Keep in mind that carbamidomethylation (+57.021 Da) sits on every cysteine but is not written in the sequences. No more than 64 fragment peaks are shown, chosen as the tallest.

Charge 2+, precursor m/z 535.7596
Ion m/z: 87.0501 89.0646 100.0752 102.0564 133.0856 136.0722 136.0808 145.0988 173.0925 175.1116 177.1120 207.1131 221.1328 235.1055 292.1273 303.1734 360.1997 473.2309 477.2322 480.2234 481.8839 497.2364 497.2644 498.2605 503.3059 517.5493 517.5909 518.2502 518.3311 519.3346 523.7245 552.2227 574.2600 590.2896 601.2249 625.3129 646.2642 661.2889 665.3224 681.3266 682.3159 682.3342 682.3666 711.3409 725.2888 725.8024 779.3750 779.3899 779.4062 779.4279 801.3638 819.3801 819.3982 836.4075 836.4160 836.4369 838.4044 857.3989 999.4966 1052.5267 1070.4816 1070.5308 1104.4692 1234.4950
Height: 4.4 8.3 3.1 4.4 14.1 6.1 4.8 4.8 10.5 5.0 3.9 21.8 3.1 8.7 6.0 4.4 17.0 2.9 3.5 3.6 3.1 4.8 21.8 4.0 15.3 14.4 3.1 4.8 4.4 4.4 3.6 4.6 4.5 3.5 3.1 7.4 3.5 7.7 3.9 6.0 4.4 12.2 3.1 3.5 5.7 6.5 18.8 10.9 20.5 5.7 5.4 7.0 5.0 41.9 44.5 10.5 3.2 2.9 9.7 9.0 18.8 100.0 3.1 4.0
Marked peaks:
y2 +QR	303.1734
y3 +G	360.1997
y4 +H	497.2644
y5 +Q	625.3129
y6 +G	682.3342
y7 +P	779.3899
y8 +G	836.4160
b2 +AY	235.1055
b3 +G	292.1273
b6 +PGQ	574.2600
y4-NH3	480.2234
y6-NH3	665.3224
y8-NH3	819.3801
a2	207.1131
Sequences that fit: {"AYGPGQHGQR": "99%"}
Chemical formula: C45H67N17O14
Monoisotopic mass: 1069.5053 Da
Backbone bonds with an ion: 7 of 9
From protein: Small ribosomal subunit protein uS4 (rpsD, P56011)
Species: Helicobacter pylori
Neutral mass: 1069.505 Da
Residues whose order the peaks leave open: A1-Y2, Q9-R10

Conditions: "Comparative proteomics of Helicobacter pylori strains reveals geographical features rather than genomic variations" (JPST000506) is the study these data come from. Conditions of this sample: organism: Helicobacter pylori. Protein digestion was performed with trypsin.